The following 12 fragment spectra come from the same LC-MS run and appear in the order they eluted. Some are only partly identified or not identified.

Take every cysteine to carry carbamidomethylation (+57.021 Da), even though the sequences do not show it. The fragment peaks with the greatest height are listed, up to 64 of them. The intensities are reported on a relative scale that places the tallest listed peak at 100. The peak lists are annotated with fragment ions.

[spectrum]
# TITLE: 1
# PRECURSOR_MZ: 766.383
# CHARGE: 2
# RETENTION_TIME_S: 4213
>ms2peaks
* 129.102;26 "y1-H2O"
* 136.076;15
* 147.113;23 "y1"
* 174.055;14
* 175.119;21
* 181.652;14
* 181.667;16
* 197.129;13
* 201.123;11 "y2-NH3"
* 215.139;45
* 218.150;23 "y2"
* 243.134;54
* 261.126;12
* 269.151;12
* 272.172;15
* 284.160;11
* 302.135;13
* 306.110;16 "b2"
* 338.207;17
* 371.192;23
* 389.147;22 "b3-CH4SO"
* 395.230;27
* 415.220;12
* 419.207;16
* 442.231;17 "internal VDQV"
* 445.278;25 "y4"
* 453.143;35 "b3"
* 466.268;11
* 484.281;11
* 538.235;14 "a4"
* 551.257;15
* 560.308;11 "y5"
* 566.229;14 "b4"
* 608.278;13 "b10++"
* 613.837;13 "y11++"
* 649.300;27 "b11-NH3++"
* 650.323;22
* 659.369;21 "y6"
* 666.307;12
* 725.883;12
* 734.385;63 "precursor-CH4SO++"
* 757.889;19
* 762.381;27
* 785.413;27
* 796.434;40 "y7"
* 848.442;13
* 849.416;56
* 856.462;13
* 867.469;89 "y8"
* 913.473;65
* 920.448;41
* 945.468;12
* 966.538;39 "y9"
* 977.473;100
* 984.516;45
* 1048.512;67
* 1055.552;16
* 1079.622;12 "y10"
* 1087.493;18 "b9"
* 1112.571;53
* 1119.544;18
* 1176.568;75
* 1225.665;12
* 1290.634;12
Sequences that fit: {"SW(diox)M(ox)LVAHVDQVAK": "90%"}

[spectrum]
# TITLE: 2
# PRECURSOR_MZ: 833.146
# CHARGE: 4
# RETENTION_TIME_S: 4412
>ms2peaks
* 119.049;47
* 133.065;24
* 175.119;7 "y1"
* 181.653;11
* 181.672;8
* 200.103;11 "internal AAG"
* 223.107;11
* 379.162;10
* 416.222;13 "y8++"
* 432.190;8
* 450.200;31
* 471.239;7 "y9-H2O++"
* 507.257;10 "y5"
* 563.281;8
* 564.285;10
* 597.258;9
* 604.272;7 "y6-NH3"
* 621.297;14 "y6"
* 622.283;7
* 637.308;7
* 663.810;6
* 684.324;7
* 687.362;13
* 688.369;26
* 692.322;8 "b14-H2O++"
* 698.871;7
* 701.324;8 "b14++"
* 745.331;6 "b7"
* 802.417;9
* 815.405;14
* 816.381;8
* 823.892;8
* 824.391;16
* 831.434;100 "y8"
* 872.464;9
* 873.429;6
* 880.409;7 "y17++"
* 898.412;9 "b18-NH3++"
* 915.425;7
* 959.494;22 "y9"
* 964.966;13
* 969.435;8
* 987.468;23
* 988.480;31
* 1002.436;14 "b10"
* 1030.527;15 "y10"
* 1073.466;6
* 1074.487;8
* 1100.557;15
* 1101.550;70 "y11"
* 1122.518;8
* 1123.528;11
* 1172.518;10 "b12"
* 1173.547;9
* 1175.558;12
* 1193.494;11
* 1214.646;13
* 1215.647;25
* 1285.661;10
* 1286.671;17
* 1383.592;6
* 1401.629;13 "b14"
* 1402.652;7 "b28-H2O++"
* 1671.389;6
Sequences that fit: {"TNSSFHAAGEVATQPAWGTGEQAAQPLNGSTSR at M+1": "90%"}

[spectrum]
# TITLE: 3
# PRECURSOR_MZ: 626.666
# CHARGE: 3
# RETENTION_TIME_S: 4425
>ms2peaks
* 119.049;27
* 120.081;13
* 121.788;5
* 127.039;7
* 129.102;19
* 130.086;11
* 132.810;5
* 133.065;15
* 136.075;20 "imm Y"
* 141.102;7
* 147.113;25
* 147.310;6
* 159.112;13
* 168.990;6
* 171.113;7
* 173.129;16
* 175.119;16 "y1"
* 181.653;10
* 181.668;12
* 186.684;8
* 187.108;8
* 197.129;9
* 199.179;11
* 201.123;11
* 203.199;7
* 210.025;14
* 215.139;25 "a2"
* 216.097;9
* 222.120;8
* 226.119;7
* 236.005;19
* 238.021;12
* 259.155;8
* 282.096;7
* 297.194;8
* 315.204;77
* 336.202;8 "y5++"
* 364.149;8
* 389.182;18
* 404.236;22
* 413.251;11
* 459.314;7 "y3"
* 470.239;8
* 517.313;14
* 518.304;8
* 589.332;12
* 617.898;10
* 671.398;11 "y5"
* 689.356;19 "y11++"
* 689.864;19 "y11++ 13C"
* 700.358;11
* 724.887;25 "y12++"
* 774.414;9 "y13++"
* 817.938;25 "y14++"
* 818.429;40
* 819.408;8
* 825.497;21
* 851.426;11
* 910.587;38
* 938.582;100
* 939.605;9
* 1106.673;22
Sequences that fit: {"EISVAYEVLSDPDKRR at M+1": "90%"}

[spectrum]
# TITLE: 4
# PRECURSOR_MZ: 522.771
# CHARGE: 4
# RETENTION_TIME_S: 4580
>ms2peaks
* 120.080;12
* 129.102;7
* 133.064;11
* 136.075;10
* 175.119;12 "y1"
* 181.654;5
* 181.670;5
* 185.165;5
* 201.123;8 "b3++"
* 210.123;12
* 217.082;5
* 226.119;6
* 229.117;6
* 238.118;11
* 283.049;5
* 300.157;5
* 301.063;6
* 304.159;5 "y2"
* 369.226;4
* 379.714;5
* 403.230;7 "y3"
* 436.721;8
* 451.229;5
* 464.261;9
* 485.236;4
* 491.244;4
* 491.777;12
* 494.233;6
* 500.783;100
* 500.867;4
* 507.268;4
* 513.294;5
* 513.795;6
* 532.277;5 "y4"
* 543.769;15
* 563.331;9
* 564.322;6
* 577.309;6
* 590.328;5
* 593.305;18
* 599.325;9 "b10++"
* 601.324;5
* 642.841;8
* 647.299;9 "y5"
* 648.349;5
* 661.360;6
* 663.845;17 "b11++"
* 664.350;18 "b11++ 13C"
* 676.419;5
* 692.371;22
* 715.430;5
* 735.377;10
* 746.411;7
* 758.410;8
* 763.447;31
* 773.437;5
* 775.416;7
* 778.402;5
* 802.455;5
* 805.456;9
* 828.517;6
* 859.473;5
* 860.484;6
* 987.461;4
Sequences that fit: {"LRMEIDSRPVEIDEVER at M+2": "90%"}

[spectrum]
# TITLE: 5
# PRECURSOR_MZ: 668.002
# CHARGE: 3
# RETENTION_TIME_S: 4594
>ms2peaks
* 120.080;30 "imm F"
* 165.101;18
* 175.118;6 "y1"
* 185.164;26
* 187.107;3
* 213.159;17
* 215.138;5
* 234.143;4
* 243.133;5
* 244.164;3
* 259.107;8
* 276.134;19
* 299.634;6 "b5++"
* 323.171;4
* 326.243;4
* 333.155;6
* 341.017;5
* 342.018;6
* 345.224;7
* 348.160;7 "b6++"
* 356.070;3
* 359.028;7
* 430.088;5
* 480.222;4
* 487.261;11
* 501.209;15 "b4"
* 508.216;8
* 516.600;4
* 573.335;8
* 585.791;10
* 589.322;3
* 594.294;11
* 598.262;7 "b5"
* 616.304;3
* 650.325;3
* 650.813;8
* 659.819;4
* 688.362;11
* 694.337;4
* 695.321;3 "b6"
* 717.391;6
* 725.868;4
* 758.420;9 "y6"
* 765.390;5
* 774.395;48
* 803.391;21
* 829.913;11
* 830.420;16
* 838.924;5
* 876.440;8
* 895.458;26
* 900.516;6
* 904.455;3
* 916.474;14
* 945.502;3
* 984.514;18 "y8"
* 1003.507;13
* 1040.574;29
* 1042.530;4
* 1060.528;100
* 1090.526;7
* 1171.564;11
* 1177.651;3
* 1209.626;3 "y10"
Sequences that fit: {"HYEAPPPPQPEPLFEPR at M+1": "60%"}

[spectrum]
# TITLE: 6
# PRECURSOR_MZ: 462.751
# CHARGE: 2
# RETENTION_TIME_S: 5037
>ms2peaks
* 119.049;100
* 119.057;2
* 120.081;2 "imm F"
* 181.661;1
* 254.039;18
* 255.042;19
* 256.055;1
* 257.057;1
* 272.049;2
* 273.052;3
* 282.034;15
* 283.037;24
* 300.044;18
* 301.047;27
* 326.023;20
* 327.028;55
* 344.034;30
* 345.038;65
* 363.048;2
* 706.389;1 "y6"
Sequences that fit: {"FAFELAAR": "55%"}

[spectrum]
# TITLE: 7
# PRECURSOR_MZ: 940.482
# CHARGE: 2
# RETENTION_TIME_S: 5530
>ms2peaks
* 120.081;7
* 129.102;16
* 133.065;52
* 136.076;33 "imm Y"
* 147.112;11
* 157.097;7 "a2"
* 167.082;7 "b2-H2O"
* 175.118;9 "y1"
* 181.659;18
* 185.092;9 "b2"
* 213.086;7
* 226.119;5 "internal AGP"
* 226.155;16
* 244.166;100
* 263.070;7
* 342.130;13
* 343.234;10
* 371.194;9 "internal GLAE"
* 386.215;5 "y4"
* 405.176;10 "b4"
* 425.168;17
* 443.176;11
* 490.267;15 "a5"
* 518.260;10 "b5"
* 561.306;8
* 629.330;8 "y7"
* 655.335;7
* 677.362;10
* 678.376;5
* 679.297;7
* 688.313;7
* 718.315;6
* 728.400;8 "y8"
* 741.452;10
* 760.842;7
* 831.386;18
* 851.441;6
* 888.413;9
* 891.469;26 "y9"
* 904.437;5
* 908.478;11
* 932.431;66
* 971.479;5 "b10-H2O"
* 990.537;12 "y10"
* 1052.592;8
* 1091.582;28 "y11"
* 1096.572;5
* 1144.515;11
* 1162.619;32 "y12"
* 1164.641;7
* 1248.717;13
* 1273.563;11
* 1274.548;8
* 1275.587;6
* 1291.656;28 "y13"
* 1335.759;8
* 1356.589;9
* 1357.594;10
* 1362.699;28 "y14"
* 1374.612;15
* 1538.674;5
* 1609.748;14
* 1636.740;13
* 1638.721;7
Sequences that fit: {"PSYGLAEATVYVATAGPGR": "99%"}

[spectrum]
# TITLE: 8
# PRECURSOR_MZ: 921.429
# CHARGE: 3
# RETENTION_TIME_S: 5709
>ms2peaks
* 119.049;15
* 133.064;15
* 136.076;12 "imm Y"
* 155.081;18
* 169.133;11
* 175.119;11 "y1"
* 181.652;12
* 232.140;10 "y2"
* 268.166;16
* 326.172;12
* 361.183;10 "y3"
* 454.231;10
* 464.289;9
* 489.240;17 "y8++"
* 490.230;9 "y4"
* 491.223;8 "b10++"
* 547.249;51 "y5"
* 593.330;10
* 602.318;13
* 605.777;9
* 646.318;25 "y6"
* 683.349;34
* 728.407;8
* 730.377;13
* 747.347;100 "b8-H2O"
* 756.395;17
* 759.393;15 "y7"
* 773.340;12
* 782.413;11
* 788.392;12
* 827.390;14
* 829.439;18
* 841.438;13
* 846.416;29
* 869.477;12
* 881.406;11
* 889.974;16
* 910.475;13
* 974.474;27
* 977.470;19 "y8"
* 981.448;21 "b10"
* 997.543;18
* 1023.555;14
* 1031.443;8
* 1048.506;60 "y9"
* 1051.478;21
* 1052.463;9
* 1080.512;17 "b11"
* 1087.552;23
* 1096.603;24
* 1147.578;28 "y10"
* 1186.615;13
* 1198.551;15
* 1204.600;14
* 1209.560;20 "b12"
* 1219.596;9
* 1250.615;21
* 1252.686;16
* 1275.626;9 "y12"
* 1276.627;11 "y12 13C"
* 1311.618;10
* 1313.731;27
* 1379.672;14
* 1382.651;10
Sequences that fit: {"LGNHANASSEVEYDGAVAW(diox)LVGEEGR": "90%"}

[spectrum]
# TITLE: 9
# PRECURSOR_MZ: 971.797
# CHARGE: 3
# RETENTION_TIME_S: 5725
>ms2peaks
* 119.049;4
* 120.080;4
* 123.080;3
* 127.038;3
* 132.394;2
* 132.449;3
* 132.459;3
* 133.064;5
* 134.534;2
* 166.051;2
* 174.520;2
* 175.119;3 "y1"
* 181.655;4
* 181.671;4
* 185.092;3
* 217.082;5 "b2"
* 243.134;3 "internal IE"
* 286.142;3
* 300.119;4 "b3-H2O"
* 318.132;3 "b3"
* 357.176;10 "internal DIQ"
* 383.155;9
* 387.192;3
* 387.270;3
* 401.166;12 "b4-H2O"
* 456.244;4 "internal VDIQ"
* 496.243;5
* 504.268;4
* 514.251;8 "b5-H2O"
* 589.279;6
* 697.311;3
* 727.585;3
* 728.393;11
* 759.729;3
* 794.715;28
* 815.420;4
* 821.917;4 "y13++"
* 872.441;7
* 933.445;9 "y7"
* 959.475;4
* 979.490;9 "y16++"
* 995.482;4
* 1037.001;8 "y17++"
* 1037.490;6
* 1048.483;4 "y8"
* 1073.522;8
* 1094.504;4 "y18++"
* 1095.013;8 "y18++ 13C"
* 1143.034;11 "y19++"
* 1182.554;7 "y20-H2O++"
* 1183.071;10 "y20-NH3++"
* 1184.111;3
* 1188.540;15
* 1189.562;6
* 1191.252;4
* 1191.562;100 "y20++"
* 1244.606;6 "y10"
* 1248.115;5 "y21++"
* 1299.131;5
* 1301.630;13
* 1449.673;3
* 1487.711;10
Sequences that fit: {"TDTTLPPDDSLDRIEPVDIQQEMER": "85%"}

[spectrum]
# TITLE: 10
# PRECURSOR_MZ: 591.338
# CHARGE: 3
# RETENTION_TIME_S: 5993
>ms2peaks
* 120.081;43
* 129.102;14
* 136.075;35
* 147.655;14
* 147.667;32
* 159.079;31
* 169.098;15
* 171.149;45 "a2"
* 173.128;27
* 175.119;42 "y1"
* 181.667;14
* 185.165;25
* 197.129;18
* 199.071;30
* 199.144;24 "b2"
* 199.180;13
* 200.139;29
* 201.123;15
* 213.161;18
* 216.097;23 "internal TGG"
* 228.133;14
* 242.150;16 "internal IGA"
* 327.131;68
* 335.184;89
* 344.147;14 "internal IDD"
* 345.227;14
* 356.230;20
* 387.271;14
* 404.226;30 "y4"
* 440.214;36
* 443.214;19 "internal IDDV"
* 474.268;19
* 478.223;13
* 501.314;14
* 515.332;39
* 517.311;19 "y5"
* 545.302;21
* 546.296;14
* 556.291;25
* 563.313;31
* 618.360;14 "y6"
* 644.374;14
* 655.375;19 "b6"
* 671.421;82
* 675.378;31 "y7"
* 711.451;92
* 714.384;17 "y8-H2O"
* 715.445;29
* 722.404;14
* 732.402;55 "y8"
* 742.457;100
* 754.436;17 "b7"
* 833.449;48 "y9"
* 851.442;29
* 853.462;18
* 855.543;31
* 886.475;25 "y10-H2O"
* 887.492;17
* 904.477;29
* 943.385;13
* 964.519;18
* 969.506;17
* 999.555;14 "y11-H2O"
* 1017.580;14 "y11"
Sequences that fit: {"VVIIDDVLATGGTIGATR at M+1": "99%"}

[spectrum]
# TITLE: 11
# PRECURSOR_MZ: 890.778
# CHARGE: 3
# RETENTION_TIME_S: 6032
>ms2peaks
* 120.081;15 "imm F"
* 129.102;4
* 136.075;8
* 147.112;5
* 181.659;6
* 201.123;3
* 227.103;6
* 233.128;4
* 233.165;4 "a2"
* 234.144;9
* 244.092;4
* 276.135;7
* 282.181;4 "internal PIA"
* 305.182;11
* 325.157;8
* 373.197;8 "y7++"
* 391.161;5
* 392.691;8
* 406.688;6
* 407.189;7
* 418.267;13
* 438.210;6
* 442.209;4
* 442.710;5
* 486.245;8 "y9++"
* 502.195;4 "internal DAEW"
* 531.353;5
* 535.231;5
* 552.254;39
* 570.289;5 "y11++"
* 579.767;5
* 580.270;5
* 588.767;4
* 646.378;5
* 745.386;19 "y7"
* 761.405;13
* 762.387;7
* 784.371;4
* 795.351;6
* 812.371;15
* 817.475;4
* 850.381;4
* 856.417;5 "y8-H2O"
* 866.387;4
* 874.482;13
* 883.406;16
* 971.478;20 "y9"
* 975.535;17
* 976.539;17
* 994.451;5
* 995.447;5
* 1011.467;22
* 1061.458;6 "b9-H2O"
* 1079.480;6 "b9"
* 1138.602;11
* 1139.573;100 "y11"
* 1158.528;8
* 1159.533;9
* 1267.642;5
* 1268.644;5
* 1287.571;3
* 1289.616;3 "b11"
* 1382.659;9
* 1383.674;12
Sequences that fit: {"IFDAEWTESPIAAVPAPEPAAETTR at M+1": "60%"}

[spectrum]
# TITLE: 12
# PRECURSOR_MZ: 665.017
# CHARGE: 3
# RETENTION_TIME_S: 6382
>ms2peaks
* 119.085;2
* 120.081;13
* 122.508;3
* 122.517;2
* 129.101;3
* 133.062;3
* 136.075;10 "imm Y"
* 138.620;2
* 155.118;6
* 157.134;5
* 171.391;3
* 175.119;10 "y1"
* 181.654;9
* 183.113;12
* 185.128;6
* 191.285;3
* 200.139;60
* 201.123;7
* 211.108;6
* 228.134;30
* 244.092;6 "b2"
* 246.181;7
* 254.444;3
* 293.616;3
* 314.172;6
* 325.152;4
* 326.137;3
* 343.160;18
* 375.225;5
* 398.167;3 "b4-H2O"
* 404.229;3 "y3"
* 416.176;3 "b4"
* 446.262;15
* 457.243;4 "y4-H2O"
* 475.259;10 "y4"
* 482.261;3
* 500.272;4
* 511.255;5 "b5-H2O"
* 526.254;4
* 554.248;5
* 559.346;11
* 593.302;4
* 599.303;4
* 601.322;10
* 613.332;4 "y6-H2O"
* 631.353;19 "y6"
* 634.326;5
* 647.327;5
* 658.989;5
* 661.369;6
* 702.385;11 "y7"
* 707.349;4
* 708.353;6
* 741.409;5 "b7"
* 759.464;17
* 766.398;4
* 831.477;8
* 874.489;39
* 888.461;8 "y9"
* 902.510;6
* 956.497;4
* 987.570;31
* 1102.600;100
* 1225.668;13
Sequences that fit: {"DQATLVISYLDAAGVATQR at M+1": "99%"}

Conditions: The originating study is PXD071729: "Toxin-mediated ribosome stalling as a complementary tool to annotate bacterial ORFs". The sample comes from Mycobacterium tuberculosis H37Rv. The protease here was trypsin. Analysis was carried out on Orbitrap Eclipse.